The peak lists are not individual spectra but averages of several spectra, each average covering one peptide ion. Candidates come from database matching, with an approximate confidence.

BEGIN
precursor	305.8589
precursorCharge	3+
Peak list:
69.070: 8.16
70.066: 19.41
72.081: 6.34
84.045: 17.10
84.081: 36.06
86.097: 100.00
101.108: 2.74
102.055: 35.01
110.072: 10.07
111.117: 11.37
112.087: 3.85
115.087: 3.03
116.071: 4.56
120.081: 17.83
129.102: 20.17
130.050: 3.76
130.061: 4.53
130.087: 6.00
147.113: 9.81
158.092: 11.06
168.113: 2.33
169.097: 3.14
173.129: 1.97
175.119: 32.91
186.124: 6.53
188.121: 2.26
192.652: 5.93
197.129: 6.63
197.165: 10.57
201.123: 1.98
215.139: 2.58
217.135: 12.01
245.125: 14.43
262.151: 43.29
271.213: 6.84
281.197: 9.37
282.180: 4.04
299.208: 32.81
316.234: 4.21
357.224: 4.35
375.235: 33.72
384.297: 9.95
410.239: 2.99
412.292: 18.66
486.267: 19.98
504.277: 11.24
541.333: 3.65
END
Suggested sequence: KGIIELSR
Estimated probability: 99%
Runners-up: none
PTMs: none | Calculated mass: 914.5549 Da | Intensity explained: 73% | Protein's organism: Escherichia coli | Order taken from the database: K1-G2
Peak assignments: E-H2O immonium = 84.05, K-NH3 immonium = 84.08, L/I immonium = 86.10, a1 = 101.11, E immonium = 102.06, R-NH3 immonium = 112.09, y1-NH3 = 158.09, b2-H2O = 168.11, b2-NH3 = 169.10, int LS-CO = 173.13, y1 = 175.12, b2 = 186.12, y3^2 = 188.12, int LS = 201.12, y2-NH3 = 245.13, y2 = 262.15, a3 = 271.21, b3-H2O = 281.20, b3-NH3 = 282.18, b3 = 299.21, y3-H2O = 357.22, y3 = 375.24, a4 = 384.30, b4 = 412.29, y4-H2O = 486.27, y4 = 504.28, b5 = 541.33

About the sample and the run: The sample material stems from Escherichia coli. These are HCD spectra.